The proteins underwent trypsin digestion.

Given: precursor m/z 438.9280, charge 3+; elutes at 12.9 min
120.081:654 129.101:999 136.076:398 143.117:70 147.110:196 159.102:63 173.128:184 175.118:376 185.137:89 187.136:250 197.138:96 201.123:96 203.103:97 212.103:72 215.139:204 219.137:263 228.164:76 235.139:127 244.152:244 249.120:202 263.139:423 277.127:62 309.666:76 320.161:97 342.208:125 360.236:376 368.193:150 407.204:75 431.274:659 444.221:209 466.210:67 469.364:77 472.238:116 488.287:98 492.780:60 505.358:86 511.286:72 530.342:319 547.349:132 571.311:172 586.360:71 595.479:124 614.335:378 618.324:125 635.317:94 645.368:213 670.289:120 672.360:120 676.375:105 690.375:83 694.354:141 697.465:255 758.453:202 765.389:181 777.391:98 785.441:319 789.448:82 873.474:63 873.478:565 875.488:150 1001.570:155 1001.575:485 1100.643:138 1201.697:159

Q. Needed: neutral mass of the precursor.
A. Computed: 1313.762 Da. Method: (m/z − 1.00728) × 3.

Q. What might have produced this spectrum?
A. LTVKDLDVAGKR [0.99]

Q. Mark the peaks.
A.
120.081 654 none
129.101 999 none
136.076 398 none
143.117 70 none
147.110 196 none
159.102 63 none
173.128 184 none
175.118 376 y1
185.137 89 none
187.136 250 none
197.138 96 none
201.123 96 none
203.103 97 none
212.103 72 none
215.139 204 b2
219.137 263 none
228.164 76 none
235.139 127 none
244.152 244 none
249.120 202 none
263.139 423 none
277.127 62 none
309.666 76 none
320.161 97 none
342.208 125 none
360.236 376 y3
368.193 150 none
407.204 75 none
431.274 659 y4
444.221 209 none
466.210 67 none
469.364 77 none
472.238 116 KDLD internal
488.287 98 none
492.780 60 y9-NH3^2
505.358 86 none
511.286 72 none
530.342 319 y5
547.349 132 none
571.311 172 none
586.360 71 none
595.479 124 none
614.335 378 none
618.324 125 none
635.317 94 none
645.368 213 y6
670.289 120 none
672.360 120 none
676.375 105 none
690.375 83 none
694.354 141 none
697.465 255 none
758.453 202 y7
765.389 181 none
777.391 98 none
785.441 319 b7
789.448 82 none
873.474 63 none
873.478 565 y8
875.488 150 none
1001.570 155 none
1001.575 485 y9
1100.643 138 y10
1201.697 159 y11

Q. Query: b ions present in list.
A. b2 and b7.